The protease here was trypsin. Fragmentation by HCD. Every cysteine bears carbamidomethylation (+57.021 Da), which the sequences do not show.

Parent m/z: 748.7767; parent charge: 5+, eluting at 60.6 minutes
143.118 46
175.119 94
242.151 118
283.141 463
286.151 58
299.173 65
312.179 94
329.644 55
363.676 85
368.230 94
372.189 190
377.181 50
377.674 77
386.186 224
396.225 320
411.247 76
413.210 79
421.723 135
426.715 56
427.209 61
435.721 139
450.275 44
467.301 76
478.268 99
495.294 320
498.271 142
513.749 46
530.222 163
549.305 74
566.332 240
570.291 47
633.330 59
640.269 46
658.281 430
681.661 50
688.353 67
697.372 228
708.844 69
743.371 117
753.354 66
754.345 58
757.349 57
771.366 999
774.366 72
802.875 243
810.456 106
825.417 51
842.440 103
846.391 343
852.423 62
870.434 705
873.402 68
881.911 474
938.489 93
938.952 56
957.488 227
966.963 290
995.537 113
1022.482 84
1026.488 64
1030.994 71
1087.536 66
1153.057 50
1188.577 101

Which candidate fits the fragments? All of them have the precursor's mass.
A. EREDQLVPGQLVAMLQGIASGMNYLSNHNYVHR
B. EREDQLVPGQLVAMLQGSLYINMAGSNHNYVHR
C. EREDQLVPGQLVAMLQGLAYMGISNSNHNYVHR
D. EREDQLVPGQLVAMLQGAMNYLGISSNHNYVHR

Select A (EREDQLVPGQLVAMLQGIASGMNYLSNHNYVHR).

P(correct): 99%
Identified fragments: 175.119 is y1, 312.179 is y2, 411.247 is y3, 688.353 is y5, 825.417 is y6, 413.210 is y6^2, 1026.488 is y8, 513.749 is y8^2, 570.291 is y9^2, 708.844 is y11^2, 774.366 is y12^2, 802.875 is y13^2, 846.391 is y14^2, 881.911 is y15^2, 966.963 is y17^2, 1030.994 is y18^2, 1087.536 is y19^2, 1153.057 is y20^2, 1188.577 is y21^2, 957.488 is y26^3, 286.151 is b2, 530.222 is b4, 658.281 is b5, 329.644 is b5^2, 771.366 is b6, 386.186 is b6^2, 870.434 is b7, 435.721 is b7^2, 633.330 is b11^2, 873.402 is y15-NH3^2, 1022.482 is y18-NH3^2, 640.269 is b5-H2O, 753.354 is b6-H2O, 754.345 is b6-NH3, 377.181 is b6-H2O^2, 377.674 is b6-NH3^2, 852.423 is b7-H2O, 426.715 is b7-H2O^2, 427.209 is b7-NH3^2, 743.371 is a6, 842.440 is a7, 242.151 is internal-QL, 283.141 is internal-PGQ, 299.173 is internal-GQL, 396.225 is internal-PGQL, 495.294 is internal-PGQLV, 566.332 is internal-PGQLVA